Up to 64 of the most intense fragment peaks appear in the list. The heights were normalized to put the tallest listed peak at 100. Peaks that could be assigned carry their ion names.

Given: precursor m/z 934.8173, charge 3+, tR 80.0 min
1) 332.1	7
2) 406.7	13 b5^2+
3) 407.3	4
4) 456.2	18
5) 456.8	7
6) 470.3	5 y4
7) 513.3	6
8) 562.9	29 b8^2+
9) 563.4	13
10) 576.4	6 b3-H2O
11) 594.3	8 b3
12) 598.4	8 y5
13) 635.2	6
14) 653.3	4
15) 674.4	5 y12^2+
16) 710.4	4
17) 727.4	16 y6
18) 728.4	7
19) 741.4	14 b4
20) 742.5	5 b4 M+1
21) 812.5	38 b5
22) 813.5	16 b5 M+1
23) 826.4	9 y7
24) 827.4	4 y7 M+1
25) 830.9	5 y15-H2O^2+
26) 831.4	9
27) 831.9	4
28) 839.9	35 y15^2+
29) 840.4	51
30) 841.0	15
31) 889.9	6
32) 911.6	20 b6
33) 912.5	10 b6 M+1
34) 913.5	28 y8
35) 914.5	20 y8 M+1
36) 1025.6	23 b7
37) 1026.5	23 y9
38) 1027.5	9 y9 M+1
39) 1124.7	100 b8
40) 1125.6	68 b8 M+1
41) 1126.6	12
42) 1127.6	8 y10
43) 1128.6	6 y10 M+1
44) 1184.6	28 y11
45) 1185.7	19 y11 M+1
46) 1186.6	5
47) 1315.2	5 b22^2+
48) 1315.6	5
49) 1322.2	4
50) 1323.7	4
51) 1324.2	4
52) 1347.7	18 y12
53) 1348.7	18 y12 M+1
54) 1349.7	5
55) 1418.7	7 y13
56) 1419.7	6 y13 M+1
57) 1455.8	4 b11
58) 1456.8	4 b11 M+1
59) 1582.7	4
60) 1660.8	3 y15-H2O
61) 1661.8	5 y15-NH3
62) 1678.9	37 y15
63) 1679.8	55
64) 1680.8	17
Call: (tmtpro)-STTFAVNVPYAYGTLSVEQGTHR, probability 99%
Modified residues: a TMTpro tag on the N-terminus
Calculated monoisotopic mass: 2801.4309 Da
Precursor mass error: -0.3 ppm
Intensity explained: 71%
Species: Streptomyces formicae
Precursor neutral mass: 2801.430 Da

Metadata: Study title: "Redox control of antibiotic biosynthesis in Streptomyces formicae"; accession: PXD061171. The sample comes from Streptomyces formicae. Recorded for this sample: material: whole-cell biomass; medium: SFM agar; time: 5 days growth. Protease used: trypsin. Mass spectrometer: Orbitrap Eclipse. Fragmentation method: CID. Expect fragment mass errors of up to 0.5 m/z.